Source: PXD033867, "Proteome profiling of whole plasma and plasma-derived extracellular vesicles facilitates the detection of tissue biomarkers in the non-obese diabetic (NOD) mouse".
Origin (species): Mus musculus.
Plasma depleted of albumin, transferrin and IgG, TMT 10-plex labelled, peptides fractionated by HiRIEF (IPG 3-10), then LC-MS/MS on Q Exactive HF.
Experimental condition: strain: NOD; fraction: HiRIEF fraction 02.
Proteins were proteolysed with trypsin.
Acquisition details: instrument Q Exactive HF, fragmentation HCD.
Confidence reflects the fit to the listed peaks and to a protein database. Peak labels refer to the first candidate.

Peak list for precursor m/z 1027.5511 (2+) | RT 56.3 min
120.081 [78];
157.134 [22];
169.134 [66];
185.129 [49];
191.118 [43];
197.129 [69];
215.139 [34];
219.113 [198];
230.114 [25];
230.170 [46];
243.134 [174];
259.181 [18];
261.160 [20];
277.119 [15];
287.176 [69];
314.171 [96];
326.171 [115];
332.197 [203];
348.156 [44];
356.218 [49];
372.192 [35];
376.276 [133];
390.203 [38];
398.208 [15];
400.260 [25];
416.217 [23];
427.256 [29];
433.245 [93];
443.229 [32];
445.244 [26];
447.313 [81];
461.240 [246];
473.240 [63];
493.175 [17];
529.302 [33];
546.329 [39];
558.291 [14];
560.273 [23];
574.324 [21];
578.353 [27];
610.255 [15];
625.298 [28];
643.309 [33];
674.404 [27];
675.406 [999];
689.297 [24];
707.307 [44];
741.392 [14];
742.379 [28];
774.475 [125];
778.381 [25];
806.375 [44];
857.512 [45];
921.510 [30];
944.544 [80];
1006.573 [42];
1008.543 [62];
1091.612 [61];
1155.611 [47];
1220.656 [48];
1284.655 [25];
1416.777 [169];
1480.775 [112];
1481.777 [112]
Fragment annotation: 376.276 is y1 +K(+229.16); 447.313 is y2 +A; 578.353 is y3 +M; 675.406 is y4 +P; 774.475 is y5 +V; 921.510 is y6 +M(+15.99); 1008.543 is y7 +S; 1155.611 is y8 +F; 1284.655 is y9 +E; 1480.775 is y11 +PV; 219.113 is b2 +FA; 332.197 is b3 +L; 461.240 is b4 +E; 574.324 is b5 +I; 857.512 is y6-CH4SO; 944.544 is y7-CH4SO; 1091.612 is y8-CH4SO; 1220.656 is y9-CH4SO; 1416.777 is y11-CH4SO; 443.229 is b4-H2O; 191.118 is a2; 433.245 is a4; 546.329 is a5; 157.134 is AL-CO internal; 169.134 is PV-CO internal; 185.129 is AL internal; 197.129 is PV internal; 215.139 is LE-CO internal; 243.134 is LE internal; 277.119 is EF internal; 314.171 is ALE internal; 326.171 is PVE internal; 356.218 is LEI internal; 427.256 is ALEI internal; 473.240 is PVEF internal; 560.273 is PVEFS internal; 707.307 is PVEFSM(+15.99) internal; 120.081 is imm(F); 230.170 is whole tag; 1481.777 is y11 isotope
First choice: FALEIPVEFSM(+15.99)VPMAK(+229.16)
Confidence: confident, 99%
Runners-up: none
PTMs: oxidation on M11 and a TMT 6/10/11-plex tag on K16 | Formula: C93[13C]4H153N18[15N]O25S2 | Calculated mass: 2053.0831 Da | Precursor error: +2.2 ppm | Explained intensity: 85% | Bond coverage: 13 of 15 | Source protein: Murinoglobulin-1 (Mug1, P28665) | Location: 516-531 | Species: Mus musculus | Neutral mass: 2053.088 Da